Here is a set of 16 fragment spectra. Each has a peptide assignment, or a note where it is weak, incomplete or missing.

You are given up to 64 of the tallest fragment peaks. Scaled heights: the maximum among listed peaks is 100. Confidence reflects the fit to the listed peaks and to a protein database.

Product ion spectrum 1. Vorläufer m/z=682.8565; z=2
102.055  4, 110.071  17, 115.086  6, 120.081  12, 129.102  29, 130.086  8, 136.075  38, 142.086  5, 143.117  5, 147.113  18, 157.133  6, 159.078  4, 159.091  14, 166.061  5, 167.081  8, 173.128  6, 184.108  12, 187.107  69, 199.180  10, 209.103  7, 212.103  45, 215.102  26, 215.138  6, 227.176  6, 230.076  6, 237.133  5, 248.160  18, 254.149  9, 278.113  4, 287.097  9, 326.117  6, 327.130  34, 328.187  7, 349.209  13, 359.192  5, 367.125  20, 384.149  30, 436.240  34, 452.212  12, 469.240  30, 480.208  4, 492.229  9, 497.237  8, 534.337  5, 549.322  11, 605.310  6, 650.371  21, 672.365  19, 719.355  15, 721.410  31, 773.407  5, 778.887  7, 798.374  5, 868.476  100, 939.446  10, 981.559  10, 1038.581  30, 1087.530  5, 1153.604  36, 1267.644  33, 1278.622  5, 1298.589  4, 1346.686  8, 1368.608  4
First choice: PNDGIFATISTTK (0.99)
Error: +0.1 ppm | Share of listed intensity explained: 61% | Order not fixed by the main ion series: none
Identified fragments: 120.081 = Imm-F; 129.102 = y1-H2O; 130.086 = y1-NH3; 147.113 = y1; 184.108 = a2; 212.103 = b2; 215.138 = internal TI; 230.076 = internal ND; 248.160 = y2; 287.097 = internal NDG; 327.130 = b3; 349.209 = y3; 367.125 = b4-NH3; 384.149 = b4; 436.240 = y4; 469.240 = a5; 480.208 = b5-NH3; 497.237 = b5; 549.322 = y5; 650.371 = y6; 721.410 = y7; 798.374 = b8-H2O; 868.476 = y8; 981.559 = y9; 1038.581 = y10; 1153.604 = y11; 1267.644 = y12

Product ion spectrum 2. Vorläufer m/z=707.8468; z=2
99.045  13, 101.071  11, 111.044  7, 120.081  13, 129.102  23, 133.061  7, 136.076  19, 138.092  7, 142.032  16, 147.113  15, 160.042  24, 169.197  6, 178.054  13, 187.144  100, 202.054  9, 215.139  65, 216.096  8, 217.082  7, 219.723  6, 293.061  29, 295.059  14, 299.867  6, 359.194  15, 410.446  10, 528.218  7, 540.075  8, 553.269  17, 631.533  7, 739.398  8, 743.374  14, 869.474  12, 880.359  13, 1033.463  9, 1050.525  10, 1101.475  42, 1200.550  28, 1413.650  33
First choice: TIVGFQSEYDQK (0.80)
Identified fragments: 101.071 = Imm-Q; 120.081 = Imm-F; 129.102 = y1-H2O; 136.076 = Imm-Y; 147.113 = y1; 187.144 = a2; 215.139 = b2; 216.096 = internal QS; 217.082 = internal SE; 880.359 = y7-NH3; 1101.475 = y9; 1200.550 = y10

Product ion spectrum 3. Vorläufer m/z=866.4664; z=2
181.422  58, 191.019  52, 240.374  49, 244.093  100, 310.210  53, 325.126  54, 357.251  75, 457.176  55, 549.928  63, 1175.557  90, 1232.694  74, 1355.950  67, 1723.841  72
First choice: not identified

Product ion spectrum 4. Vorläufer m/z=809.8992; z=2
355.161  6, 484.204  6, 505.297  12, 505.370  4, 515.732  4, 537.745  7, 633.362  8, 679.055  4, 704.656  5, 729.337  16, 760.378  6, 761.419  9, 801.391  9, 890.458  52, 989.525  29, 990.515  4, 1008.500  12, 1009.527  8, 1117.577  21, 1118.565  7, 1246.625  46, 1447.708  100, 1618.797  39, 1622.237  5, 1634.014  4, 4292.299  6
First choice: N[Deamidated]GSIEQVEQQSTLGK (0.99)
Error: -0.5 ppm | Share of listed intensity explained: 59% | Order not fixed by the main ion series: N1-I4, S11-K15
Identified fragments: 355.161 = b4-H2O; 484.204 = b5-H2O; 505.297 = y5; 633.362 = y6; 729.337 = b7; 761.419 = y7; 801.391 = p-NH3 2+; 890.458 = y8; 989.525 = y9; 1117.577 = y10; 1246.625 = y11; 1618.797 = p

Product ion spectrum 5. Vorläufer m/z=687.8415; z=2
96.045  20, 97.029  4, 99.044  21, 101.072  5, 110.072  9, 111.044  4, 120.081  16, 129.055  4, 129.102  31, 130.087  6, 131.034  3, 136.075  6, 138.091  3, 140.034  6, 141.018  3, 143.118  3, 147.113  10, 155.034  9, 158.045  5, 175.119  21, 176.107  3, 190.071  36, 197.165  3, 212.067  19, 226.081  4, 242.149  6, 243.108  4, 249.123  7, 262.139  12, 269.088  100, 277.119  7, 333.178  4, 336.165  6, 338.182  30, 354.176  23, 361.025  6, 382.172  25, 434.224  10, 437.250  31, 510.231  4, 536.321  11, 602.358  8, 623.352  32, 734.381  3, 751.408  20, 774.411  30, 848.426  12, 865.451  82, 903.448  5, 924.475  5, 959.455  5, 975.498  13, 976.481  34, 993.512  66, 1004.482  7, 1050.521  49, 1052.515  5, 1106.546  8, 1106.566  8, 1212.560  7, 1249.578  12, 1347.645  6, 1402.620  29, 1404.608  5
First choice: N[Ammonia-loss]NGLQNQSVVYR (0.35); NN[Ammonia-loss]GLQNQSVVYR (0.35)
These differ only in where the modification sits.
Identified fragments for the first candidate: 101.072 = Imm-Q; 136.075 = Imm-Y; 175.119 = y1; 212.067 = b2; 242.149 = internal LQ; 243.108 = internal QN; 269.088 = b3; 338.182 = y2; 354.176 = a4; 382.172 = b4; 437.250 = y3; 510.231 = b5; 536.321 = y4; 623.352 = y5; 734.381 = y6-NH3; 751.408 = y6; 848.426 = y7-NH3; 865.451 = y7; 975.498 = y8-H2O; 976.481 = y8-NH3; 993.512 = y8

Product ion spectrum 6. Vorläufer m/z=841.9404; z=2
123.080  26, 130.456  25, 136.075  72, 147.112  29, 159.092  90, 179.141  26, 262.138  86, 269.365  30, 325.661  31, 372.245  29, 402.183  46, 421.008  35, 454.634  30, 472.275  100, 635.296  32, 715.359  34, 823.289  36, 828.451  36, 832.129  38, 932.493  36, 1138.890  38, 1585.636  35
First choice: AGDWGGIVVLGDAPIN[Deamidated]K (0.55)
Identified fragments: 147.112 = y1; 159.092 = Imm-W; 262.138 = y2; 472.275 = y4; 715.359 = y7

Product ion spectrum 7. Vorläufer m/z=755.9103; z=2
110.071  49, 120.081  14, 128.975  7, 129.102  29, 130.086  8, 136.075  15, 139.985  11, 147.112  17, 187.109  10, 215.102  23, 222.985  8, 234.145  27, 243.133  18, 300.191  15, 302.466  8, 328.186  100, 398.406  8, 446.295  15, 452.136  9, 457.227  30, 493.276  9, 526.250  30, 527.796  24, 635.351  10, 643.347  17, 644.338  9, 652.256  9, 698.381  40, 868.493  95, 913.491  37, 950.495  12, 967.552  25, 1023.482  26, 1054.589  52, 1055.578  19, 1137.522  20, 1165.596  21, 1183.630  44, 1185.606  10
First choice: [Formyl]-SVLESVGIHDVLSK (0.80); S[Formyl]VLESVGIHDVLSK (0.10)
These differ only in where the modification sits.
Identified fragments for the first candidate: 110.071 = Imm-H; 129.102 = y1-H2O; 130.086 = y1-NH3; 147.112 = y1; 187.109 = a2; 215.102 = b2; 234.145 = y2; 243.133 = internal LE; 300.191 = a3; 328.186 = b3; 446.295 = y4; 457.227 = b4; 526.250 = b5-H2O; 527.796 = y10 2+; 698.381 = y6; 868.493 = y8; 950.495 = b9; 967.552 = y9; 1054.589 = y10; 1183.630 = y11

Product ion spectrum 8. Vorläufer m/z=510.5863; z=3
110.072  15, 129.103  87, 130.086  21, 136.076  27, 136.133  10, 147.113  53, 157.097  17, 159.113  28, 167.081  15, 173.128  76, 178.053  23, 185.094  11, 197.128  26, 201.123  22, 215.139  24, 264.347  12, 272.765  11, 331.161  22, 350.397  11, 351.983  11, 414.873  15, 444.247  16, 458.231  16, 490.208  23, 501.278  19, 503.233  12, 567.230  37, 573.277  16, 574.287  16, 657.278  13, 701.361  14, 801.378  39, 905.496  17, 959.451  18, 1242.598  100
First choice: VSTPSVEEN[Deamidated]KSHSK (0.85)
Error: +0.1 ppm | Share of listed intensity explained: 47% | Order not fixed by the main ion series: V1-T3, S5-V6, N9-K10, S11-S13
Identified fragments: 110.072 = Imm-H; 129.103 = y1-H2O; 130.086 = y1-NH3; 147.113 = y1; 159.113 = a2; 331.161 = internal N[Deamidated]KS; 414.873 = y11 3+; 458.231 = y4; 573.277 = y10 2+; 657.278 = internal PSVEEN[Deamidated]; 701.361 = y6; 959.451 = y8; 1242.598 = y11

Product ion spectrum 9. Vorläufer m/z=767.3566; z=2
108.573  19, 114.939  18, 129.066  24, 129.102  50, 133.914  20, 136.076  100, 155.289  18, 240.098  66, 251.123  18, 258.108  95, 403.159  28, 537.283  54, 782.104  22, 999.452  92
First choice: EQYLGNC[Carbamidomethyl]TAYSVK via the M+1 peak (0.60)
Identified fragments: 129.102 = y1-H2O; 136.076 = Imm-Y; 240.098 = b2-H2O; 258.108 = b2; 403.159 = b3-H2O; 999.452 = y9

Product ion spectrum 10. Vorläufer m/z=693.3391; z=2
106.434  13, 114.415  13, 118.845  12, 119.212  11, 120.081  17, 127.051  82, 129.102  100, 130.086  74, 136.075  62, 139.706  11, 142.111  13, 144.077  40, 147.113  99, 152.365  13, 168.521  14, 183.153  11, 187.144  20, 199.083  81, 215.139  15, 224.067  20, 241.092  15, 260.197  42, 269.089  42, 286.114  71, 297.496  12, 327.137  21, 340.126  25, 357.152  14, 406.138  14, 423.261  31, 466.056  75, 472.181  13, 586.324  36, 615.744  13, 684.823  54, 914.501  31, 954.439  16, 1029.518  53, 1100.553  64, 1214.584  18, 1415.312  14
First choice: [Carbamidomethyl]-NNADAEKYYLK (0.65)
Identified fragments: 129.102 = y1-H2O; 130.086 = y1-NH3; 136.075 = Imm-Y; 144.077 = a1; 147.113 = y1; 260.197 = y2; 269.089 = b2-NH3; 286.114 = b2; 327.137 = internal YY; 340.126 = b3-NH3; 357.152 = b3; 423.261 = y3; 472.181 = b4; 586.324 = y4; 684.823 = p-NH3 2+; 914.501 = y7; 1029.518 = y8; 1100.553 = y9

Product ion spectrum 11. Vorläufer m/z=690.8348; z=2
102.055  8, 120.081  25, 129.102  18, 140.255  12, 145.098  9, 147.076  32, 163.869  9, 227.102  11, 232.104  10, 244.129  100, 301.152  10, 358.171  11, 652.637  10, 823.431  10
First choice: YPTLLFC[Carbamidomethyl]QGGPQ (0.90)
Error: +0.5 ppm | Share of listed intensity explained: 69% | Order not fixed by the main ion series: Y1-Q8
Identified fragments: 120.081 = Imm-F; 147.076 = y1; 227.102 = y2-NH3; 244.129 = y2; 301.152 = y3; 358.171 = y4

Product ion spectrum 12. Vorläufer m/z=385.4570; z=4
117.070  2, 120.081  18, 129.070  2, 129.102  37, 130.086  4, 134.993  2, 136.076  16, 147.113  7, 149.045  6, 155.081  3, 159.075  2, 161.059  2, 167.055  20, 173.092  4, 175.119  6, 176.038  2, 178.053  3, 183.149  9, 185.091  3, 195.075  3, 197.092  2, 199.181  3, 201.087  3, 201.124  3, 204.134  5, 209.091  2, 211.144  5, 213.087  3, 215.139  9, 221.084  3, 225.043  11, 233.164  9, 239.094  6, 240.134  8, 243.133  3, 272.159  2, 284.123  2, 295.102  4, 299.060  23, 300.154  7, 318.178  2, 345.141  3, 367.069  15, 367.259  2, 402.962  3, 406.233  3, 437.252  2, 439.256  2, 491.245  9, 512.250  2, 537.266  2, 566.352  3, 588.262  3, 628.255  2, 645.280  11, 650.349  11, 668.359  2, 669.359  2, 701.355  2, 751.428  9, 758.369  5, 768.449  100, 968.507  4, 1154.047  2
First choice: KSADN[Deamidated]ALIGSAYLSK (0.25)
Identified fragments: 129.102 = y1-H2O; 130.086 = y1-NH3; 136.076 = Imm-Y; 147.113 = y1; 588.262 = b6; 650.349 = y6-H2O; 668.359 = y6; 701.355 = b7

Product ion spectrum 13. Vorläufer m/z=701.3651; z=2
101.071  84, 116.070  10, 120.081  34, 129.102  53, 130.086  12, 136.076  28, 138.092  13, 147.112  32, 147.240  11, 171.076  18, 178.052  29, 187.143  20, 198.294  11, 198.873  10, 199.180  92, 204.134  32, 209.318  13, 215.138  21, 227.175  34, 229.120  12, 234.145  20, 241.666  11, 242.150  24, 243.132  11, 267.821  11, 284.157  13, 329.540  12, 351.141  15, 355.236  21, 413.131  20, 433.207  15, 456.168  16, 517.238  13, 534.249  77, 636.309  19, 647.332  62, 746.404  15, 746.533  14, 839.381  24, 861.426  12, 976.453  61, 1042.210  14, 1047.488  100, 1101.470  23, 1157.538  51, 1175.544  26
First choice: LLQADDVITNN[Deamidated]GK (0.95)
Error: +0.7 ppm | Share of listed intensity explained: 68% | Order not fixed by the main ion series: N10-N11
Identified fragments: 101.071 = Imm-Q; 129.102 = y1-H2O; 130.086 = y1-NH3; 147.112 = y1; 187.143 = internal IT-CO; 199.180 = a2; 204.134 = y2; 215.138 = internal IT; 227.175 = b2; 242.150 = internal LQ; 355.236 = b3; 433.207 = y4; 534.249 = y5; 636.309 = y12-NH3 2+; 647.332 = y6; 746.404 = y7; 861.426 = y8; 976.453 = y9; 1047.488 = y10; 1157.538 = y11-H2O; 1175.544 = y11

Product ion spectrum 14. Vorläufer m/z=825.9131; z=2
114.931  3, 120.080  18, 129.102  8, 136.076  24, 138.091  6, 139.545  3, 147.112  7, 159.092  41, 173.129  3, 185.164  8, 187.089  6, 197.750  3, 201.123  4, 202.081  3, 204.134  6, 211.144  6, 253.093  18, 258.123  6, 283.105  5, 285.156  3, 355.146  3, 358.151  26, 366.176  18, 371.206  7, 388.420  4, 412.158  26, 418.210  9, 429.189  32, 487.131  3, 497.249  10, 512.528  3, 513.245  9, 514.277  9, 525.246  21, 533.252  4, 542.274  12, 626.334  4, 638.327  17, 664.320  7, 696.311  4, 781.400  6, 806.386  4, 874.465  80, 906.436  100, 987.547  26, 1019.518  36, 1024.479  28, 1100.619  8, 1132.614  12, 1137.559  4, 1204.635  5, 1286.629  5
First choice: DHLFLPFSDLTC[Carbamidomethyl]GK via the M+1 peak (0.90)
Share of listed intensity explained: 17% | Order not fixed by the main ion series: D1-H2, P6-T11
Identified fragments: 120.080 = Imm-F; 129.102 = y1-H2O; 147.112 = y1; 204.134 = y2; 253.093 = b2; 366.176 = b3; 513.245 = b4; 626.334 = b5; 1024.479 = y9; 1137.559 = y10; 1286.629 = b11

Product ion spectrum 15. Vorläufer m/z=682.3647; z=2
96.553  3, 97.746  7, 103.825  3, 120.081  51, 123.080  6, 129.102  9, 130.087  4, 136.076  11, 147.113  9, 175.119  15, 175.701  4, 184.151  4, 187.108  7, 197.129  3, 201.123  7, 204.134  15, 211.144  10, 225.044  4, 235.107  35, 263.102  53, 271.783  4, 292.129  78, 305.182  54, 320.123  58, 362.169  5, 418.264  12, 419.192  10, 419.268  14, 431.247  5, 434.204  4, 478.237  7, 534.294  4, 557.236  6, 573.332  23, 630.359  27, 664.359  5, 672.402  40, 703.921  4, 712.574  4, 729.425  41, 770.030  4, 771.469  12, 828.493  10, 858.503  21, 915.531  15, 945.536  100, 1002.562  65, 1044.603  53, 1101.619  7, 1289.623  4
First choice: DFVSSVVGE[Carbamidomethyl]IVR (0.35); D[Carbamidomethyl]FVSSVVGEIVR (0.30); [Carbamidomethyl]-DFVSSVVGEIVR (0.05)
These differ only in where the modification sits.
Identified fragments for the first candidate: 120.081 = Imm-F; 175.119 = y1; 235.107 = a2; 263.102 = b2; 362.169 = b3; 573.332 = y4; 630.359 = y5; 729.425 = y6; 828.493 = y7; 915.531 = y8; 1002.562 = y9; 1101.619 = y10

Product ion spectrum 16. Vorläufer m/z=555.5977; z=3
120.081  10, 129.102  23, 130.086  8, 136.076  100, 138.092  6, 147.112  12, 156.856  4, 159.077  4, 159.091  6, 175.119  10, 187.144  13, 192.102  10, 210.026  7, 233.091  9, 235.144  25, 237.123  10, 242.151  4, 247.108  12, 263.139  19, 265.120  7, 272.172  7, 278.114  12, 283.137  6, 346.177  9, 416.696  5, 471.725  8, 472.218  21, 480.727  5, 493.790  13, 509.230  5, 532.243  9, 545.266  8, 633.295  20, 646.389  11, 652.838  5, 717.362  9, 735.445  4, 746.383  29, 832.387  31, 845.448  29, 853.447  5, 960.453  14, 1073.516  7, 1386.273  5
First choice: YNQWIQN[Deamidated]GNENKR (0.98)
Error: +0.6 ppm | Share of listed intensity explained: 39% | Order not fixed by the main ion series: Y1-N2, Q3-W4, G8-K12
Identified fragments: 136.076 = Imm-Y; 159.091 = Imm-W; 175.119 = y1; 278.114 = b2; 416.696 = y7 2+; 471.725 = y8-H2O 2+; 472.218 = y8-NH3 2+; 480.727 = y8 2+; 717.362 = y6; 832.387 = y7; 960.453 = y8; 1073.516 = y9

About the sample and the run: Sample organism: Flavobacterium johnsoniae. The proteins underwent trypsin digestion. Acquired on Q Exactive Plus. Fragment m/z values are singly charged equivalents where a charge could be assigned, and as recorded otherwise.